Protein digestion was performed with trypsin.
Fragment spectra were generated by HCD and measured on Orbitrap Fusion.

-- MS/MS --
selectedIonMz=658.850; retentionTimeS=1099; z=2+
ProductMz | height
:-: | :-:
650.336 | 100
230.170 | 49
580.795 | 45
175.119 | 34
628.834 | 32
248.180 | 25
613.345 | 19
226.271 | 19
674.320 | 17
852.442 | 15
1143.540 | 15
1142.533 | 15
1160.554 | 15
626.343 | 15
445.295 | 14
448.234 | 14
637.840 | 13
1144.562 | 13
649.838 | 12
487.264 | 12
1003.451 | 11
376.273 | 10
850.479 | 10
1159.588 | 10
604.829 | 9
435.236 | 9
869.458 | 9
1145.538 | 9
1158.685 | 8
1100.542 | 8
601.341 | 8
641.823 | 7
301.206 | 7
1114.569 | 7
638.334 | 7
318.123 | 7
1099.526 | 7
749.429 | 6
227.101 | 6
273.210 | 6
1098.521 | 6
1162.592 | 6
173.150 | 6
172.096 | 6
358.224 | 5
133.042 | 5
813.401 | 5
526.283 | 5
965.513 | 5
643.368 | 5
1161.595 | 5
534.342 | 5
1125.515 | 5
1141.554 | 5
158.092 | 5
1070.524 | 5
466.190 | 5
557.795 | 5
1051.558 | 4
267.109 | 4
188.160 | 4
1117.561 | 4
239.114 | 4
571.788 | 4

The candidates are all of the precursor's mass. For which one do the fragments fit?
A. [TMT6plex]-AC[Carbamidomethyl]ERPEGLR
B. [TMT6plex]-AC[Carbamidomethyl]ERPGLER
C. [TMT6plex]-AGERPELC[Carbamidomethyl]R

C, which is [TMT6plex]-AGERPELC[Carbamidomethyl]R. In terms of matched b and y ions, the counts are 3 for A, 3 for B and 10 for C.

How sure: very likely
Peak annotations:
- imm(C(cam)), 133.042
- y1-NH3, 158.092
- y1, 175.119
- intact tag, 230.170
- a1, 273.210
- b1, 301.206
- y2-NH3, 318.123
- b2, 358.224
- b6(2+), 435.236
- y3, 448.234
- b3, 487.264
- b8(2+), 571.788
- b4-NH3, 626.343
- b4, 643.368
- prec-H2O(2+), 649.838
- prec-NH3(2+), 650.336
- y5, 674.320
- y6-NH3, 813.401
- b6-NH3, 852.442
- b6, 869.458
- b7-NH3, 965.513